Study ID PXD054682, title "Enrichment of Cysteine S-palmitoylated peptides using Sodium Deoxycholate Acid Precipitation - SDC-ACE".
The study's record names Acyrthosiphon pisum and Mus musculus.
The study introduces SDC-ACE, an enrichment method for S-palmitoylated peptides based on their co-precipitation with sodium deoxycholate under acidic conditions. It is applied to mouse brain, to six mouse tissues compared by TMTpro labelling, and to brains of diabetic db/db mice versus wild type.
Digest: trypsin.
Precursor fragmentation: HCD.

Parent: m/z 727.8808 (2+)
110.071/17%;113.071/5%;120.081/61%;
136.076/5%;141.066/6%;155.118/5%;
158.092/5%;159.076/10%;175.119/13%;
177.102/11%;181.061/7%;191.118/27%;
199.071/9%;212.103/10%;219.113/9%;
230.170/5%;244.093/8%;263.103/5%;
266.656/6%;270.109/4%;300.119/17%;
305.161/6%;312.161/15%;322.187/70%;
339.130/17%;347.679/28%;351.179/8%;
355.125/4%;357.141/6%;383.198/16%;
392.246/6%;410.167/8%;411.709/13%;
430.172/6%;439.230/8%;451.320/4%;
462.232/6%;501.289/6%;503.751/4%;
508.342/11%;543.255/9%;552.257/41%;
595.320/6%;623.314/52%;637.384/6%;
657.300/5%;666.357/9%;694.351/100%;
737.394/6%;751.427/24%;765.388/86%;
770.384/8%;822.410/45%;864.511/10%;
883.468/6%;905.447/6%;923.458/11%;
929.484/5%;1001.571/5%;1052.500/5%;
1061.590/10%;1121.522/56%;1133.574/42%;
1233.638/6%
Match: GFPNRILYGDFR
Estimated confidence: 0.85
Other possibilities: something else (confidence 0.15)
Modified residues: none | Cleavages seen: 5 of 11 | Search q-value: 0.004
Fragment annotation: 175.119 y1 +R, 322.187 y2 +F, 657.300 y5 +YGD, 770.384 y6 +L, 883.468 y7 +I, 1133.574 b10, 158.092 y1-NH3, 305.161 y2-NH3, 1233.638 y10-NH3, 177.102 a2, 120.081 imm(F), 136.076 imm(Y)